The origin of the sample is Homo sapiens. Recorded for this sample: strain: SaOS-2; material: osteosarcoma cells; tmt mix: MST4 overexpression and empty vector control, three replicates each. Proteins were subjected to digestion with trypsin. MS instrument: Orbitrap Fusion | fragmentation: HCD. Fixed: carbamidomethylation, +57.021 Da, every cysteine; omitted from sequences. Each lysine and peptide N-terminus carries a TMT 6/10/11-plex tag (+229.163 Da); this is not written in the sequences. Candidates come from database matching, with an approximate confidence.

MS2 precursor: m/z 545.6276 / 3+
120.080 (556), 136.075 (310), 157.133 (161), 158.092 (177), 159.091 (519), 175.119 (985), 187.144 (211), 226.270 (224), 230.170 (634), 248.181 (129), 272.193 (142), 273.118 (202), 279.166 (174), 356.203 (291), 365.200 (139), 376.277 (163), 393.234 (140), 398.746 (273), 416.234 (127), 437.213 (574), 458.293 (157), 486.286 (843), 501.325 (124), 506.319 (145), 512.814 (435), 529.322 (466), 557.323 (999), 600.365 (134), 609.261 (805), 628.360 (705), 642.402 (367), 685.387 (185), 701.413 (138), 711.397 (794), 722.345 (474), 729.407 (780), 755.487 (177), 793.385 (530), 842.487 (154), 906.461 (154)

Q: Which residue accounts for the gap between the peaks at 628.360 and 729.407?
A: The step is 101.047; threonine (T) has residue mass 101.048 and matches it.

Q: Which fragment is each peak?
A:
  175.119 y1 +R
  437.213 y3 +FD
  609.261 y5 +GD
  722.345 y6 +L
  793.385 y7 +A
  906.461 y8 +L
  486.286 b3 +AGQ
  557.323 b4 +A
  628.360 b5 +A
  729.407 b6 +T
  842.487 b7 +L
  158.092 y1-NH3
  273.118 y2-NH3
  711.397 b6-H2O
  458.293 a3
  600.365 a5
  701.413 a6
  120.080 immonium F
  230.170 cleaved tag

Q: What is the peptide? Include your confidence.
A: AGQAATLALGDFDR, 0.99